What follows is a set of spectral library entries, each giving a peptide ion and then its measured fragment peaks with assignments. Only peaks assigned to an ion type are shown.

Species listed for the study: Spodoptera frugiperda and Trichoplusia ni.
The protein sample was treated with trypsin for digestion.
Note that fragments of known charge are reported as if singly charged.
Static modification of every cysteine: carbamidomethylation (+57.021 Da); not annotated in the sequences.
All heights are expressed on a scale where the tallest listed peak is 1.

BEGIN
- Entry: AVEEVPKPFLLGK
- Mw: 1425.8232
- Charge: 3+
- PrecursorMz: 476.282
mz | Relative intensity | assignment
:--- | :--- | :---
120.081 | 0.32 | imm(F)
129.102 | 0.41 | y1-18
130.086 | 0.06 | y1-17
143.118 | 1.00 | a2
147.113 | 0.10 | y1
171.113 | 0.25 | b2
186.124 | 0.05 | y2-18
187.108 | 0.03 | y2-17
201.123 | 0.14 | int VE-28
204.134 | 0.17 | y2
217.134 | 0.03 | int PF-28
226.155 | 0.25 | int PK
229.118 | 0.09 | int VE
231.096 | 0.12 | int EE-28
241.082 | 0.12 | int EE-18
245.128 | 0.07 | int PF
259.092 | 0.35 | int EE
317.218 | 0.09 | y3
340.150 | 0.03 | int VEE-18
358.161 | 0.06 | int VEE
358.212 | 0.13 | int PFL
430.302 | 0.04 | y4
471.297 | 0.06 | int PFLL
499.823 | 0.02 | y9^2
583.360 | 0.07 | int PKPFL
674.424 | 0.42 | y6
696.444 | 0.10 | int PKPFLL
802.518 | 0.04 | y7
899.570 | 0.40 | y8
1238.712 | 0.04 | y11-18
END
How sure: firm, 99%

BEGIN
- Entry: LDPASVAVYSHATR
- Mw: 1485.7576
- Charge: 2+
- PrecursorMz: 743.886
mz | Relative intensity | assignment
:--- | :--- | :---
110.072 | 0.25 | imm(H)
136.076 | 0.06 | imm(Y)
141.102 | 0.25 | int PA-28
159.113 | 0.05 | int SV-28
169.097 | 0.35 | int PA
175.119 | 0.26 | y1
187.108 | 0.07 | int SV
201.123 | 0.09 | a2
209.105 | 0.03 | int HA
213.087 | 0.05 | int DP
229.118 | 0.09 | b2
238.119 | 0.23 | int PAS-18
240.135 | 0.04 | int ASV-18
256.129 | 0.34 | int PAS
258.144 | 0.07 | int ASV
276.167 | 0.05 | y2
284.125 | 0.09 | int DPA
326.168 | 0.05 | b3
347.205 | 0.06 | y3
355.198 | 0.08 | int PASV
397.211 | 0.04 | b4
426.235 | 0.11 | int PASVA
484.261 | 0.10 | y4
565.300 | 0.04 | b6-18
571.295 | 0.21 | y5
734.358 | 0.53 | y6
833.426 | 0.46 | y7
887.440 | 0.04 | y8-17
904.461 | 1.00 | y8
1003.532 | 0.32 | y9
1072.553 | 0.06 | y10-18
1090.564 | 0.61 | y10
1161.600 | 0.19 | y11
1240.637 | 0.05 | y12-18
1258.655 | 0.33 | y12
END
How sure: firm, 99%

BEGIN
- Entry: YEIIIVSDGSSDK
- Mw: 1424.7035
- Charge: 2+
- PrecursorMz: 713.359
mz | Relative intensity | assignment
:--- | :--- | :---
129.102 | 0.17 | y1-18
130.087 | 0.05 | y1-17
136.076 | 0.45 | imm(Y)
147.113 | 0.09 | y1
199.181 | 0.16 | int II-28
215.139 | 0.25 | int EI-28
227.176 | 0.14 | int II
243.134 | 0.21 | int EI
265.118 | 0.45 | a2
293.113 | 1.00 | b2
349.171 | 0.07 | y3
356.219 | 0.05 | int EII
406.197 | 0.32 | b3
493.226 | 0.25 | y5
519.282 | 0.07 | b4
608.252 | 0.10 | y6
695.283 | 0.30 | y7
794.353 | 0.36 | y8
889.428 | 0.04 | y9-18
907.438 | 0.39 | y9
1020.521 | 0.22 | y10
1133.604 | 0.12 | y11
END
How sure: firm, 99%

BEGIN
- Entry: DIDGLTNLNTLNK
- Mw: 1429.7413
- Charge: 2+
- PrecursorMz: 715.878
mz | Relative intensity | assignment
:--- | :--- | :---
129.102 | 0.09 | y1-18
130.086 | 0.04 | y1-17
147.113 | 0.08 | y1
187.144 | 0.03 | int LT-28
201.123 | 1.00 | a2
215.139 | 0.05 | int LT
216.098 | 0.08 | int TN
228.134 | 0.04 | int NL
229.118 | 0.25 | b2
244.129 | 0.03 | y2-17
261.156 | 0.17 | y2
286.140 | 0.06 | int IDG
311.172 | 0.03 | int LTN-18
329.182 | 0.06 | int LTN
344.145 | 0.05 | b3
374.240 | 0.06 | y3
401.167 | 0.14 | b4
443.225 | 0.03 | int TNLN
475.289 | 0.07 | y4
572.305 | 0.02 | y5-17
589.331 | 0.08 | y5
702.415 | 0.05 | y6
816.458 | 0.07 | y7
917.505 | 0.15 | y8
1087.611 | 0.04 | y10
1202.639 | 0.05 | y11
END
How sure: firm, 99%